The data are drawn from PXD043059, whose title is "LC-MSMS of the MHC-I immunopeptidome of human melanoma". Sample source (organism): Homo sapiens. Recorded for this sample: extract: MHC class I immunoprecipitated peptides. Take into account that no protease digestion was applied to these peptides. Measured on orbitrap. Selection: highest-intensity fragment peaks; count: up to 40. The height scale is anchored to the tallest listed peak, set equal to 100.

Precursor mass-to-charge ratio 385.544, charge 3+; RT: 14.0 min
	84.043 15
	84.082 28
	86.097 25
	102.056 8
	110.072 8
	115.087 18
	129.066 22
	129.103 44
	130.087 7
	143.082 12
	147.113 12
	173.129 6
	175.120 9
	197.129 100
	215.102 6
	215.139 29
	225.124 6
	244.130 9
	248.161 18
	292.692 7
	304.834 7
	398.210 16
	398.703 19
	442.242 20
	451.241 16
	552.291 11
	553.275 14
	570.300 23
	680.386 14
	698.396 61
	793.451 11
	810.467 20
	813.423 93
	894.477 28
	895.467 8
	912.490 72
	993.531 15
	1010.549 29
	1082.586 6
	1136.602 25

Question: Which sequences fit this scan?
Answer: EIVDKQGHTK - firm

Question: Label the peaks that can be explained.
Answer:
84.043  immonium E-H2O
84.082  immonium K-NH3
86.097  immonium L/I
102.056  a1
110.072  immonium H
129.103  y1-H2O
130.087  y1-NH3
147.113  y1
215.102  VD internal
215.139  a2
225.124  b2-H2O
244.130  DK internal
248.161  y2
304.834  y8+++
398.210  y7-H2O++
398.703  y7-NH3++
442.242  y4
451.241  KQGH internal
552.291  y5-H2O
553.275  y5-NH3
570.300  y5
680.386  y6-H2O
698.396  y6
813.423  y7
894.477  y8-H2O
895.467  y8-NH3
912.490  y8